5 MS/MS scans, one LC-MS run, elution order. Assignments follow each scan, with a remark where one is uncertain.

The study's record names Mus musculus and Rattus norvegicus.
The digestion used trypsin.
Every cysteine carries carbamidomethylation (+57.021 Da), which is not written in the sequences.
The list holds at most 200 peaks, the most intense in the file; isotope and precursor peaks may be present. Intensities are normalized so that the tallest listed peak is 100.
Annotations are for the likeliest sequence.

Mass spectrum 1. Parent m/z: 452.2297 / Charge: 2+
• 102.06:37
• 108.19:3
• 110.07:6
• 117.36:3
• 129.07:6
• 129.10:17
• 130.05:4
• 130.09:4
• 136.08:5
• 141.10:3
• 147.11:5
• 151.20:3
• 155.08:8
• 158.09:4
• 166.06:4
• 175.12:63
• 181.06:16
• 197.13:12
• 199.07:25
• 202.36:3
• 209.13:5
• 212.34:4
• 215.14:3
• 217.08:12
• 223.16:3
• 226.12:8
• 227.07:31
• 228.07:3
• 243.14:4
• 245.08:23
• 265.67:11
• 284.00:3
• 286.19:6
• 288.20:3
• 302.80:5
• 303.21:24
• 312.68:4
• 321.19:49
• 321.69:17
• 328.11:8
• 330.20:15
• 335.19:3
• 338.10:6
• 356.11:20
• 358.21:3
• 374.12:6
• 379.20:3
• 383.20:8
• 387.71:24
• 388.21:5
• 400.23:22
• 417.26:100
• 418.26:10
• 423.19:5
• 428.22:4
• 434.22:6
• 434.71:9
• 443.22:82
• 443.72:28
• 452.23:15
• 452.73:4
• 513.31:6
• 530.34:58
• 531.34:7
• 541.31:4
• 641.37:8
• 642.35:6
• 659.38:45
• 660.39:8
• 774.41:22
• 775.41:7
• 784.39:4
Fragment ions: nothing assigned
Peptide call: unidentified

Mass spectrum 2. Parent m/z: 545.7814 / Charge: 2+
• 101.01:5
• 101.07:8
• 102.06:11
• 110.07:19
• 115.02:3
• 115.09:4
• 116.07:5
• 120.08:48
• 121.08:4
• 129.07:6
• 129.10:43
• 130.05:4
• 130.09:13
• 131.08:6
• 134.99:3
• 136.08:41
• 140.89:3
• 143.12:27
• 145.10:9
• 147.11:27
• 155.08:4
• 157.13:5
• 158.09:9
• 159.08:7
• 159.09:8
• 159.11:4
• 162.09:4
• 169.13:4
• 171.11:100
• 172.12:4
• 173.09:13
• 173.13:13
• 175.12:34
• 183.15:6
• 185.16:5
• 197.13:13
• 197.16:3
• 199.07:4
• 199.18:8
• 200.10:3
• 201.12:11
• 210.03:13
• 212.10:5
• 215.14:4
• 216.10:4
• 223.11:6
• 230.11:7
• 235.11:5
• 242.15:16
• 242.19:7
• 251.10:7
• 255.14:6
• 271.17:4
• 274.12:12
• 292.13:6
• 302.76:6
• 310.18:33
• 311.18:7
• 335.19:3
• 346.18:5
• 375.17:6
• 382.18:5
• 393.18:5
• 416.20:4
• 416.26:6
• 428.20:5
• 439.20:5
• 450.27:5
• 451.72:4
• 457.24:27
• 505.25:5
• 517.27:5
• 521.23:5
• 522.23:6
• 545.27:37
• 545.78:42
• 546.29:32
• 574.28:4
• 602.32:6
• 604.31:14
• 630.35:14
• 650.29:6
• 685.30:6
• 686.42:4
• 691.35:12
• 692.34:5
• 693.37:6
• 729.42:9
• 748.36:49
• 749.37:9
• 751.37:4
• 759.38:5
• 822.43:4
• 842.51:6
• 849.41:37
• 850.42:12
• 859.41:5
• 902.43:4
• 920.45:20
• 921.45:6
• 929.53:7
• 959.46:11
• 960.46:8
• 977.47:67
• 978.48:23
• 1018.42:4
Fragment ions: nothing assigned
Peptide call: unknown

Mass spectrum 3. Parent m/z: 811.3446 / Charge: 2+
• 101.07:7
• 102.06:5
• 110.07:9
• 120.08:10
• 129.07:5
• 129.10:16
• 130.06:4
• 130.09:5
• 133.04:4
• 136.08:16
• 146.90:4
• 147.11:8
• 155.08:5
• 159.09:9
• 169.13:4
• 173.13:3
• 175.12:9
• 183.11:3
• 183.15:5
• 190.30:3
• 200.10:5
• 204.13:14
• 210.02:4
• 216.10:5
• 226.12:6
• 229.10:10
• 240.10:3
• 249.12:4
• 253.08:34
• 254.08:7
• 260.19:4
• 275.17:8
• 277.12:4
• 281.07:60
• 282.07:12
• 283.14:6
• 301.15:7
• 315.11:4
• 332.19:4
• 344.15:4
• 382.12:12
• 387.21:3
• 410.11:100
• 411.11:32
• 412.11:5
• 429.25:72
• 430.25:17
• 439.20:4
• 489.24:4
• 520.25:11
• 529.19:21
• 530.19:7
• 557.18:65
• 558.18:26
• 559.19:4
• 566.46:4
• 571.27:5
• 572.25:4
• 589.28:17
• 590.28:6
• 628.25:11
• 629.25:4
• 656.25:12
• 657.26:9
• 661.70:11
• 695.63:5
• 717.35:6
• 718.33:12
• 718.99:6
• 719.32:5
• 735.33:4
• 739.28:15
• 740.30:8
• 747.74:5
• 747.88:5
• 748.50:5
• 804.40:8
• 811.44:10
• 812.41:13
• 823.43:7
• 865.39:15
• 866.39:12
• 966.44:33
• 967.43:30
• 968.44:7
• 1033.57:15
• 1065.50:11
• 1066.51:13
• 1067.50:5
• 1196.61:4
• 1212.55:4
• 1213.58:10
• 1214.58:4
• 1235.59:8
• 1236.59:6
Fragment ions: nothing assigned
Peptide call: unknown

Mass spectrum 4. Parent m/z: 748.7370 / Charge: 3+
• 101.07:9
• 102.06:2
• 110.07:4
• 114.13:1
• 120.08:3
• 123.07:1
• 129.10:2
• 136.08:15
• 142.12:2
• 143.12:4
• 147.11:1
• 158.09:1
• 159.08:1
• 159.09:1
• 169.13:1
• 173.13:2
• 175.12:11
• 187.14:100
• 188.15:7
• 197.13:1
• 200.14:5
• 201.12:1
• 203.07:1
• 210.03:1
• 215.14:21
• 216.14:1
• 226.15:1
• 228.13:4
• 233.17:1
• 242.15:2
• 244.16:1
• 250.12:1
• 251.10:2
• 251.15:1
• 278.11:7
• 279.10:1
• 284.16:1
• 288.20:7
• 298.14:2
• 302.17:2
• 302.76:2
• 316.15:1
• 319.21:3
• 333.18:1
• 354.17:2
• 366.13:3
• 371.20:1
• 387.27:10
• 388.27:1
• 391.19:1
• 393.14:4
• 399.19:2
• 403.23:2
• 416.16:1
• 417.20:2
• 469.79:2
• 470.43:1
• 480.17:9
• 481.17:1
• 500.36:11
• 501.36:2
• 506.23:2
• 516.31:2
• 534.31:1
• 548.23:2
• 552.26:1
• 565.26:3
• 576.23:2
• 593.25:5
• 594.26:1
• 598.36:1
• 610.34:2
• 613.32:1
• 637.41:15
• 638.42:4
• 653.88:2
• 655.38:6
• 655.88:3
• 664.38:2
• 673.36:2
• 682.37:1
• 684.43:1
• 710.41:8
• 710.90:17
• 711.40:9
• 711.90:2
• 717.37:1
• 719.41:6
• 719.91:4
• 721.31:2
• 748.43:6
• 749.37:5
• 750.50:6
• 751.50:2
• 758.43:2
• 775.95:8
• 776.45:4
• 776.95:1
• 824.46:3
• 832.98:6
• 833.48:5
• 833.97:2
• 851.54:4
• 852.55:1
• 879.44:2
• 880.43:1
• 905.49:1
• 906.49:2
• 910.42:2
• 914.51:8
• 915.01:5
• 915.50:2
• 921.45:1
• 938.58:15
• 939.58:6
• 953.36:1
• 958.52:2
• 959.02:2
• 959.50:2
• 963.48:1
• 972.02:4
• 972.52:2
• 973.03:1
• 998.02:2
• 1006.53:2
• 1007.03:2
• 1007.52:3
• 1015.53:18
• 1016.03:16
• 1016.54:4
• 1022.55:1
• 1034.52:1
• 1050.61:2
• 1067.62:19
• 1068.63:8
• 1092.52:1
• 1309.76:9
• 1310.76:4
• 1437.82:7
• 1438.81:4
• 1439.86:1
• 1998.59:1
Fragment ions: nothing assigned
Peptide call: no confident match

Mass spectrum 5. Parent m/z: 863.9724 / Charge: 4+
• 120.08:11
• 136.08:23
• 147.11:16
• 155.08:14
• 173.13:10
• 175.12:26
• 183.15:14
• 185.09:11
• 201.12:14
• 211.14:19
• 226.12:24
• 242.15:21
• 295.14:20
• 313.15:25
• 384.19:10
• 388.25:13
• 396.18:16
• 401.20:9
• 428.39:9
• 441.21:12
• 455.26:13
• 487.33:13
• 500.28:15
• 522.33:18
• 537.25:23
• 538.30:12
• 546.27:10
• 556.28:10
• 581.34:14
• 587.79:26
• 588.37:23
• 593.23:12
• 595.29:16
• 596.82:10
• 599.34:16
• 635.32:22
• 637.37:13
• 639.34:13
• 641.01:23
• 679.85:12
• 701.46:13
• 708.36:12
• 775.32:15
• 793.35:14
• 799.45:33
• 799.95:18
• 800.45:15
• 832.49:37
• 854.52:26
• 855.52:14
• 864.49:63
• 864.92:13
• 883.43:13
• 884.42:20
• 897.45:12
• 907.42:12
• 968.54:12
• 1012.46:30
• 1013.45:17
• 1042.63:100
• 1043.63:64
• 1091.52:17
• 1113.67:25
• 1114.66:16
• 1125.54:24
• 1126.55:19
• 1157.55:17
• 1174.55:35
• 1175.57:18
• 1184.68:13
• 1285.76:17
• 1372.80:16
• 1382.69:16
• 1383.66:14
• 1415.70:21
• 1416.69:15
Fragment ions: nothing assigned
Peptide call: no reliable match